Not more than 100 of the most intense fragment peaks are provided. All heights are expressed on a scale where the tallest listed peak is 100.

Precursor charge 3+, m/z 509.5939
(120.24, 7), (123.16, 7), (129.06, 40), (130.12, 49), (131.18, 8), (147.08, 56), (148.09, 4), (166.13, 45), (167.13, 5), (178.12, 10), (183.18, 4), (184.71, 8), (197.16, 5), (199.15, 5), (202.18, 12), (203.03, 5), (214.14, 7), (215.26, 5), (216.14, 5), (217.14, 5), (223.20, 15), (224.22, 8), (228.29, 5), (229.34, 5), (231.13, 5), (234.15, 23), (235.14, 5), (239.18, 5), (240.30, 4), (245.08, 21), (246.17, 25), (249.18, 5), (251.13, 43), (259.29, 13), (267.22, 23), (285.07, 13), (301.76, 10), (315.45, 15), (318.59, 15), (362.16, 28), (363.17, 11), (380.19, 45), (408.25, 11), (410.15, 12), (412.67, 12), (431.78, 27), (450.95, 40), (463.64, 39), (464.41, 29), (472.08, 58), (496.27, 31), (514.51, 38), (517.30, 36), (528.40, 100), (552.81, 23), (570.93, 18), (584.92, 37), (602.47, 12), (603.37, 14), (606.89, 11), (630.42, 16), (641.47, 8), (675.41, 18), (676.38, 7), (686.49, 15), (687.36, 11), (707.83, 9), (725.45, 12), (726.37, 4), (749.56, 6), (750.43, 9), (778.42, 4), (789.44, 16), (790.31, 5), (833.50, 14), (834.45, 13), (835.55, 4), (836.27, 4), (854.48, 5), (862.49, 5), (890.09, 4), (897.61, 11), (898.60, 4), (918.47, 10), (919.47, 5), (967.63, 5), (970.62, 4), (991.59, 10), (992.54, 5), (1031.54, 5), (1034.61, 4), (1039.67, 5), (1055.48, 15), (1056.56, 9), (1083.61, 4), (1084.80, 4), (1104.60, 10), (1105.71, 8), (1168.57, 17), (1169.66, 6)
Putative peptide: IHELHFM(ox)DELVK (0.99)
Elemental formula: C69H107N17O20S
Calculated mass: 1525.7599 Da
Mass error: -0.0 ppm
Backbone bonds with an ion: 10 of 11
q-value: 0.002
Taxon: Homo sapiens
Precursor neutral mass: 1525.760 Da
Residues the ladder does not order: D8-E9
Marked peaks:
129.06 → y1-H2O
130.12 → y1-NH3
147.08 → y1
223.20 → a2
246.17 → y2
251.13 → b2
362.16 → b3-H2O
380.19 → b3
472.08 → y11^3+
584.92 → b9^2+
603.37 → y5
630.42 → b5
641.47 → b10^2+
707.83 → y11^2+
750.43 → y6
1034.61 → y8
1168.57 → b9
1169.66 → b9 isotope

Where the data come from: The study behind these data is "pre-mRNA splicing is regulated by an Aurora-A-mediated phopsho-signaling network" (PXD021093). Organism of origin: Homo sapiens. Recorded for this sample: strain: U2OS; material: whole cell extract; treatment: paclitaxel (mitotic arrest); dose: 1 µg/ml; time: 18 h; extract: anti-GFP affinity purification, on-bead digest. The proteins were cleaved with trypsin. Instrument of acquisition: Orbitrap Fusion. Low-resolution MS/MS; allow 0.5 m/z on fragment masses.